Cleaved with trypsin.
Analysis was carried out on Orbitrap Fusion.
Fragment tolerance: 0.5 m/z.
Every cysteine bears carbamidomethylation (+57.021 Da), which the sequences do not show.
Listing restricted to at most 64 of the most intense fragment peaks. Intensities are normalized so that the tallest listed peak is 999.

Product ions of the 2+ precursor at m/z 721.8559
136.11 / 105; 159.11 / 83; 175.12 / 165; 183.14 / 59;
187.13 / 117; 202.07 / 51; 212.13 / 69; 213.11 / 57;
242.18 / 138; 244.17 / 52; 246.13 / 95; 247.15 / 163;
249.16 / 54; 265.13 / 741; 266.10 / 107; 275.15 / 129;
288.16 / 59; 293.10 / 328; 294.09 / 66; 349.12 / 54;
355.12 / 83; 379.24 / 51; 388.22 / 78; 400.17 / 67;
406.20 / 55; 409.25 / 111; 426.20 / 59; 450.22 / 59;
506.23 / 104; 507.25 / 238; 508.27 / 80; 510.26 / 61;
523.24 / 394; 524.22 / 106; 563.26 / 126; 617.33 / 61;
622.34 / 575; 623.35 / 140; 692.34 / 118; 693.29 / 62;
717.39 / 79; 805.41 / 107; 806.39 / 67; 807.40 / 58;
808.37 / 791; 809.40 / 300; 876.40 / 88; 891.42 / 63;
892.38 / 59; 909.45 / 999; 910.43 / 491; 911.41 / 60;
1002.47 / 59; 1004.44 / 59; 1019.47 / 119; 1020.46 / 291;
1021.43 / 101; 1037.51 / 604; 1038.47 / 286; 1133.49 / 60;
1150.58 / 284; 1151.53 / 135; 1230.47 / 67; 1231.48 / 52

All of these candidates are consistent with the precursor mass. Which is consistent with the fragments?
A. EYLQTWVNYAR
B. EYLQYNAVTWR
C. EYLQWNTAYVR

A, sequence EYLQTWVNYAR.

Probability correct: 0.99
Explained peaks: 136.11 = Y immonium; 159.11 = W immonium; 175.12 = y1; 246.13 = y2; 265.13 = a2; 275.15 = b2-H2O; 293.10 = b2; 388.22 = b3-H2O; 406.20 = b3; 409.25 = y3; 506.23 = a4 or y4-NH3; 510.26 = y8-H2O^2; 523.24 = y4; 524.22 = y4 13C; 617.33 = b5-H2O; 622.34 = y5; 623.35 = y5 13C; 808.37 = y6; 809.40 = y6 13C; 891.42 = y7-H2O; 909.45 = y7; 910.43 = y7 13C; 1019.47 = y8-H2O; 1020.46 = y8-NH3; 1021.43 = y8-NH3 13C; 1037.51 = y8; 1038.47 = y8 13C; 1133.49 = y9-NH3; 1150.58 = y9; 1151.53 = y9 13C